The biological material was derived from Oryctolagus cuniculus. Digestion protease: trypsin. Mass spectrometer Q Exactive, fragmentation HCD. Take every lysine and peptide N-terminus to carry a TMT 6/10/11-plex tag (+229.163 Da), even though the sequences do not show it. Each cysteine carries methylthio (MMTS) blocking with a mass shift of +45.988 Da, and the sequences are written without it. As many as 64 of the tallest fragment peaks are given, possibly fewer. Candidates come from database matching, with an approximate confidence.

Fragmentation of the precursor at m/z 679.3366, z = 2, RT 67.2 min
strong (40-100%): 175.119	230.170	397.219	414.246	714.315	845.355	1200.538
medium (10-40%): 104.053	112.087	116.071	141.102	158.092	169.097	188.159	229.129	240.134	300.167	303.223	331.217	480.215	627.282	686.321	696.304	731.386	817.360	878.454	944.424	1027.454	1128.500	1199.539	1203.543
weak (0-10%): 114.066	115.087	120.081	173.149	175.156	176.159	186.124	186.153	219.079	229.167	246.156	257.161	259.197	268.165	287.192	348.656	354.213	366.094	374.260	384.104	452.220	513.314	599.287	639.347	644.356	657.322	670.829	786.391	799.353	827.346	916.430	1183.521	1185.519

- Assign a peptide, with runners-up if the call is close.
  TCFSMVPAAR
Assignment confidence: confident
Alternatives: nothing close

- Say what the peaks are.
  {"Imm-M": 104.05, "Imm-R-NH3": 112.09, "Imm-F": 120.08, "int PA-CO": 141.10, "y1-NH3": 158.09, "int PA": 169.10, "y1": 175.12, "int SM": 219.08, "y2-NH3": 229.13, "intact tag": 230.17, "int PAA": 240.13, "y2": 246.16, "y5(2+)": 257.16, "int VPA": 268.17, "y3-NH3": 300.17, "a1": 303.22, "b1": 331.22, "int CFS-H2O": 366.09, "int CFS": 384.10, "y4-NH3": 397.22, "y4": 414.25, "a2": 452.22, "b2": 480.22, "y5": 513.31, "a3": 599.29, "b3": 627.28, "y6": 644.36, "a4": 686.32, "b4-H2O": 696.30, "b4": 714.32, "y7": 731.39, "a5": 817.36, "b5-H2O": 827.35, "b5": 845.36, "y8": 878.45, "a6": 916.43, "b6": 944.42, "y9": 1027.45}

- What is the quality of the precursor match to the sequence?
  Calculated m/z 679.3350 implies an error of +2.3 ppm.

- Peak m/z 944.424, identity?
  m/z 944.424 corresponds to b6, i.e. the first 6 residues (TCFSMV), charge 1+.

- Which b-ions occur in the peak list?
  b1, b2, b3, b4, b5 and b6.

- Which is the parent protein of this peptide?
  Isochorismatase-like domain-containing protein (A0A5F9D2H0), residues 299 to 308 (other genes whose proteins hold it: 3).